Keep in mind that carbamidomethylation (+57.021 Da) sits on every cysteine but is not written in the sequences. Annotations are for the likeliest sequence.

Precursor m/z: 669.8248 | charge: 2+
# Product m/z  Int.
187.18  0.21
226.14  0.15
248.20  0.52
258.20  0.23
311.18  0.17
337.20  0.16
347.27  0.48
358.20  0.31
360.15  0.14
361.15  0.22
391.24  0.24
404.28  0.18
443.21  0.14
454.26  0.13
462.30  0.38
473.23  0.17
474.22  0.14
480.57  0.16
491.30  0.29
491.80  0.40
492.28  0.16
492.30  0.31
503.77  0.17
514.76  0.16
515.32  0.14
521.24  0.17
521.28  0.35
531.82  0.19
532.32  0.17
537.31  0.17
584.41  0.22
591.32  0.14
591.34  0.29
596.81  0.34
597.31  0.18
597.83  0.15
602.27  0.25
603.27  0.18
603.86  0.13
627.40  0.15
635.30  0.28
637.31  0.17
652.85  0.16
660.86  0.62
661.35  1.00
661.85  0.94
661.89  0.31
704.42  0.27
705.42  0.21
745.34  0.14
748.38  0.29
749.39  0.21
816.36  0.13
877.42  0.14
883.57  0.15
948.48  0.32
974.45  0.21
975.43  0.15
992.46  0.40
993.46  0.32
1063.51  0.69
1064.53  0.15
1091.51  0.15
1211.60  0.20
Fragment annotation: y(3) +VTK 347.27; y(4) +D 462.30; y(5) +E 591.34; y(6) +L 704.42; y(8) +ED 948.48; y(9) +D 1063.51; y(9)++ 532.32; b(3) +KFD 391.24; b(5) +ED 635.30; b(6) +L 748.38; b(7) +E 877.42; b(8) +D 992.46; b(9) +V 1091.51; b(2)-H2O 258.20; b(8)-H2O 974.45; a(4) 492.30; y(2) or a(2) 248.20; b(10)++ or y(10)-H2O++ 596.81; precursor-H2O++ 660.86; b(8) isotope 993.46; y(9) isotope 1064.53
Best match: KFDEDLEDVTK 99%
Mods: none | Elemental formula: C58H91N13O23 | Calculated mass: 1337.6351 Da | Matched intensity: 41% | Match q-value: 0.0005 | From protein: Pheromone-processing carboxypeptidase KEX1 (KEX1, P09620) | Residues: 161-171 | Observed mass: 1337.635 Da

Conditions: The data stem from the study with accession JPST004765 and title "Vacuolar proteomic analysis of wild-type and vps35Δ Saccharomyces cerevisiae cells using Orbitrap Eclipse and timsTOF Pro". Organism: Saccharomyces cerevisiae. Experimental condition: strain: BY4741; material: isolated vacuoles; genotype: vps35 deletion; time: stationary phase. Protein digestion was performed with trypsin. The fragment scans are low resolution (about ±0.5 m/z).